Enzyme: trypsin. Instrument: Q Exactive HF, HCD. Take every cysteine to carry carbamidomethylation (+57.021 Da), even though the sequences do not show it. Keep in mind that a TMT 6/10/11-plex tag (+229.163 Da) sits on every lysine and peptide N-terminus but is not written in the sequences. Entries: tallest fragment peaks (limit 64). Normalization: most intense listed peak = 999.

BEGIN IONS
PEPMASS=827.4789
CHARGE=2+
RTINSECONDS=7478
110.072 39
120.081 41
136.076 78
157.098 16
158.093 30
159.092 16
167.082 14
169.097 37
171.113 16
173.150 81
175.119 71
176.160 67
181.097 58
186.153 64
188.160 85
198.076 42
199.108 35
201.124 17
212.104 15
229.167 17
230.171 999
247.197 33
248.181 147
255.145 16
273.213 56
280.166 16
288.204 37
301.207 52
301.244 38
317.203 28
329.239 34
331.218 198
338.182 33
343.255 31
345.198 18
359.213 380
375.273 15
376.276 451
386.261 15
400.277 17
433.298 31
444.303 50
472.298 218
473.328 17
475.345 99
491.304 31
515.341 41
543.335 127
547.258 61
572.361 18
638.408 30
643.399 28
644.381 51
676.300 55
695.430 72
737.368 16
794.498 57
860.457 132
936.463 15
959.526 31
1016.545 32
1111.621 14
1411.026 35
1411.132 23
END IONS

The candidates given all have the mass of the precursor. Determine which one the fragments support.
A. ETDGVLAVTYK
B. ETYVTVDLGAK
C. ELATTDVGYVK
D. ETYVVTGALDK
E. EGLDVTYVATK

The answer is C.

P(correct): 99%
Peak identities: Y immonium 136.076; int VG 157.098; whole tag 230.171; a1 331.218; b1 359.213; y1 376.276; a2 444.303; b2 472.298; y2 475.345; a3 515.341; b3 543.335; y3 638.408; b4 644.381; y4 695.430; y5 794.498; b6 860.457; b7 959.526; b8 1016.545; y8 1111.621